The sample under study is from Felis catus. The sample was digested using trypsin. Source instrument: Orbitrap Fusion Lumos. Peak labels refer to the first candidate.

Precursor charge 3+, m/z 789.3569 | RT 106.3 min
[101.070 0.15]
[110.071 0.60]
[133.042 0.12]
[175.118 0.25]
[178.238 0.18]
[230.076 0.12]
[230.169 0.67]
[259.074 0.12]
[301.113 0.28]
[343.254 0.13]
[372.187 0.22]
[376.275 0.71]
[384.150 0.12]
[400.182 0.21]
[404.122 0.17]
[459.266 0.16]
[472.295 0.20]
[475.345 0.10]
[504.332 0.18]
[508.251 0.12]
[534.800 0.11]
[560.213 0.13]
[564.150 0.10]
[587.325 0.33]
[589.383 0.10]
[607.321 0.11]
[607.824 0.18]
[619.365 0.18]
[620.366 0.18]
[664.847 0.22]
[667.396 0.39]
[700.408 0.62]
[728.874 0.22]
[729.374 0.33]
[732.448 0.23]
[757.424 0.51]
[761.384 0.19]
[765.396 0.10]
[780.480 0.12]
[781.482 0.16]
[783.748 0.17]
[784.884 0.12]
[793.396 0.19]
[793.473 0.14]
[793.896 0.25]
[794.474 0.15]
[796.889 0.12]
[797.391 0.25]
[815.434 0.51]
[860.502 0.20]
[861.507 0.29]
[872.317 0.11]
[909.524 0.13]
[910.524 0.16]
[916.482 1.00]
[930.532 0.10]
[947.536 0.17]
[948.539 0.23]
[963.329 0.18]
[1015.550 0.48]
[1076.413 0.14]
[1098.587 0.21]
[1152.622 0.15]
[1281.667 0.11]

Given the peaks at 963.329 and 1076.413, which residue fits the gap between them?
The gap comes to 113.084. The residue that fits is leucine or isoleucine (L/I), residue mass 113.084.

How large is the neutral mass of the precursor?
The expression (m/z − 1.00728) × 3 evaluates to 2365.049 Da.

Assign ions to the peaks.
y1 +R	175.118
y4 +NAV	459.266
y5 +Q	587.325
y6 +I	700.408
y7 +D	815.434
y8 +T	916.482
y9 +V	1015.550
b4	301.113
b5 +V	400.182
b6 +C(cam)	560.213
b9 +QDC(cam)	963.329
b10 +I	1076.413
y10-CH4SO	1098.587
a2	101.070
a5	372.187
int GGD	230.076
int C(cam)QD	404.122
int C(cam)QDC(cam)	564.150
imm(C(cam))	133.042

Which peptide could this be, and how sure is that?
AGGDVC(cam)QDC(cam)IQM(ox)VTDIQNAVR (prob. 99%)

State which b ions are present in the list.
b4, b5, b6, b9 and b10.

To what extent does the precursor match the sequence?
The computed m/z is 789.3560; the error is therefore +1.2 ppm.

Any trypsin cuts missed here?
It has none.

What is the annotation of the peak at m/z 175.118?
m/z 175.118 = y1; the last residue (R), charge 1+.